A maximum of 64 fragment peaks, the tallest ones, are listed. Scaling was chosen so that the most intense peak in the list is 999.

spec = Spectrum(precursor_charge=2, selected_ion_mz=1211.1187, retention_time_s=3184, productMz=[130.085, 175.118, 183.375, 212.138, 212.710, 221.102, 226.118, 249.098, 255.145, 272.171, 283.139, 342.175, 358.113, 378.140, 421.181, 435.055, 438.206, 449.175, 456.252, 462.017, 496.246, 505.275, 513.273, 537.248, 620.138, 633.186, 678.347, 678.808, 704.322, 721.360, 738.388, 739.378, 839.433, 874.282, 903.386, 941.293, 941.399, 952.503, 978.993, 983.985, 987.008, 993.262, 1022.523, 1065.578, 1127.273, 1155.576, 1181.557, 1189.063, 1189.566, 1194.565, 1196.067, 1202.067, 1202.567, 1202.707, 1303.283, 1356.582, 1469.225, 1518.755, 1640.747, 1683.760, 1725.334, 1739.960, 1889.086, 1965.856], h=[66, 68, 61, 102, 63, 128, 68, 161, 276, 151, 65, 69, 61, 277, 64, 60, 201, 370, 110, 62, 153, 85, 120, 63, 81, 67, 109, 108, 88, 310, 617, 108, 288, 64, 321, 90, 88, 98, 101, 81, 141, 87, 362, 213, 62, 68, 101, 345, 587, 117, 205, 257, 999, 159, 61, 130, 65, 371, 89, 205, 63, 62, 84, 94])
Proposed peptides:
* (pyro)-QHEAPSNRPLNELLTPQGPSPR (prob. 99%)
Elemental formula: C104H165N33O34
Calculated mass: 2420.2197 Da
Mass error: +1.3 ppm
Share of listed intensity explained: 32%
Backbone bonds with an ion: 10 of 21
Protein: Serine/threonine-protein kinase A-Raf (ARAF, P10398)
Protein positions: 167-188
Observed mass: 2420.223 Da
Order not fixed by the main ion series: Q1-H2, P5-E12, P16-Q17, P19-S20
Fragment annotation:
* 175.118 = y1
* 221.102 = a2
* 249.098 = b2
* 255.145 = y2-NH3
* 272.171 = y2
* 283.139 = PQG internal
* 342.175 = y3-NH3
* 378.140 = b3
* 421.181 = a4
* 449.175 = b4
* 456.252 = y4
* 496.246 = y5-NH3
* 513.273 = y5
* 678.808 = b12^2
* 721.360 = y7-NH3
* 738.388 = y7
* 839.433 = y8

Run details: The biological source of the sample is Homo sapiens. The sample: clinical group: histologically normal; time: adult; material: CD8+ T cells; extract: basic reversed-phase peptide fractionation; method: basic reversed-phase fractionation, LTQ Orbitrap Elite; fraction: 16. enzyme=trypsin. Acquired with HCD fragmentation.